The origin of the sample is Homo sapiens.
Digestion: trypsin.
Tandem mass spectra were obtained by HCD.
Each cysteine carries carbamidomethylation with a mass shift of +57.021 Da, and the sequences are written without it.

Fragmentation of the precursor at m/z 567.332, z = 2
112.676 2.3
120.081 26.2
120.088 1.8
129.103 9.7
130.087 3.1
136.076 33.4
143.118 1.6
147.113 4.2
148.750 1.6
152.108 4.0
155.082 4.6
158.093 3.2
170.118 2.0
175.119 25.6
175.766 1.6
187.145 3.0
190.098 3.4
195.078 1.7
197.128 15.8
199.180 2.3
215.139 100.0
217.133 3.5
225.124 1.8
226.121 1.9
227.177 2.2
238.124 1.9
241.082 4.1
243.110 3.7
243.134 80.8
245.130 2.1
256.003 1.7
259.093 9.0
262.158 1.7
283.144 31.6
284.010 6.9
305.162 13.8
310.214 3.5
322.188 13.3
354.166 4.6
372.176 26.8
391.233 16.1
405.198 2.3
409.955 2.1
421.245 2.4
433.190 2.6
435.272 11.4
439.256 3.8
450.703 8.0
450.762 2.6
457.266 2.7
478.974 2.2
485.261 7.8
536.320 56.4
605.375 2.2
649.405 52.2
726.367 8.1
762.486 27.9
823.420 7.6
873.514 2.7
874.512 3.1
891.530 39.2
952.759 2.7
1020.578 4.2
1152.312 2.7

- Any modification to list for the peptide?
  Modifications to report: none.

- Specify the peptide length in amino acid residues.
  Number of residues: 9.

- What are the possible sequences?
  LEELITIFR
How sure: near certain

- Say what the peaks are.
  215.139 a2, 243.134 b2, 536.320 y4, 649.405 y5, 891.530 y7, 762.486 y6, 372.176 b3, 120.081 imm. F, 175.119 y1, 305.162 y2-17, 322.188 y2, 435.272 y3, 259.093 int. EE, 485.261 b4, 354.166 b3-18, 1020.578 y8, 241.082 int. EE-18, 158.093 y1-17, 874.512 y7-17, 873.514 y7-18, 457.266 a4, 199.180 int. LI-28, 227.177 int. LI, 225.124 b2-18